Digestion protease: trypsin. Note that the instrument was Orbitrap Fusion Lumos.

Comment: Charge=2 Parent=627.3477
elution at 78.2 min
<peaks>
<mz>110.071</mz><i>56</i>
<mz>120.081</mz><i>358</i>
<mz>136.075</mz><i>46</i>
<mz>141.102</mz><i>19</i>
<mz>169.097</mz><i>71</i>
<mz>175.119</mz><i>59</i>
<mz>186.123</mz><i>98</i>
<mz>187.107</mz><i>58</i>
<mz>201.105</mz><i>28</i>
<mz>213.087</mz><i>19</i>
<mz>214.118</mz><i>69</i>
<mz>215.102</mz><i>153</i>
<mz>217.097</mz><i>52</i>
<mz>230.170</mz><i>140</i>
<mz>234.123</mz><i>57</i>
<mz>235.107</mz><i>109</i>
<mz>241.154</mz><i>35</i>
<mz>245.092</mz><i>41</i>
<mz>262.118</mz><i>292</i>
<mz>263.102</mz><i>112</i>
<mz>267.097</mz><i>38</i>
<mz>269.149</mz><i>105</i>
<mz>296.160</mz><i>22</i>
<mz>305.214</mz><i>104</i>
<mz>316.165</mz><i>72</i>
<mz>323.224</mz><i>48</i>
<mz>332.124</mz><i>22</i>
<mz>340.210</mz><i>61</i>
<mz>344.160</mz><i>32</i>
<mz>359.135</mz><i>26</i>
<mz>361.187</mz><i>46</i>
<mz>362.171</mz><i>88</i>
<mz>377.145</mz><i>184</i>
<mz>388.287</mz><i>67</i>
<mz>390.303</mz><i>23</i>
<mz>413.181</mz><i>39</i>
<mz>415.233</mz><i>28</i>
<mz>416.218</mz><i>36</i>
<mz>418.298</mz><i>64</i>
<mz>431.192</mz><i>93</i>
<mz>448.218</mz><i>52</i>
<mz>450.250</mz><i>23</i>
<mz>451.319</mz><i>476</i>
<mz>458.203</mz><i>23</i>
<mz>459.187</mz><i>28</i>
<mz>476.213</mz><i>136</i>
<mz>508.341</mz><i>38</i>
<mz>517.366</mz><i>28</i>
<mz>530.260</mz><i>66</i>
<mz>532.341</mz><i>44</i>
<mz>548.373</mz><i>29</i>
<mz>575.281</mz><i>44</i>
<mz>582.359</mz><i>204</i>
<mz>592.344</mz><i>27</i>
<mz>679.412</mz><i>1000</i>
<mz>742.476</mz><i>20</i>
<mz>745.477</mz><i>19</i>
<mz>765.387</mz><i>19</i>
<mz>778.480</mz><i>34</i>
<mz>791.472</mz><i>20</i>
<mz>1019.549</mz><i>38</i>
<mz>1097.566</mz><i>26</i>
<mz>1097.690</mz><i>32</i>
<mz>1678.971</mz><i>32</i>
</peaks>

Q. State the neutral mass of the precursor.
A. 1252.681 Da, which is the difference m/z − 1.00728 multiplied by 2.

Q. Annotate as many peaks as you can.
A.
m/z 451.319: y1
m/z 582.359: y2
m/z 679.412: y3
m/z 778.480: y4
m/z 215.102: b2
m/z 362.171: b3
m/z 476.213: b4
m/z 575.281: b5
m/z 344.160: b3-H2O
m/z 458.203: b4-H2O
m/z 459.187: b4-NH3
m/z 187.107: a2
m/z 448.218: a4
m/z 186.123: NV-CO internal
m/z 214.118: NV internal
m/z 234.123: FN-CO internal
m/z 235.107: DF-CO internal
m/z 262.118: FN internal
m/z 263.102: DF internal
m/z 361.187: FNV internal
m/z 377.145: DFN internal
m/z 120.081: imm(F)
m/z 305.214: whole tag

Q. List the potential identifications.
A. VDFNVPMK[+304.2071] (confident, 99%)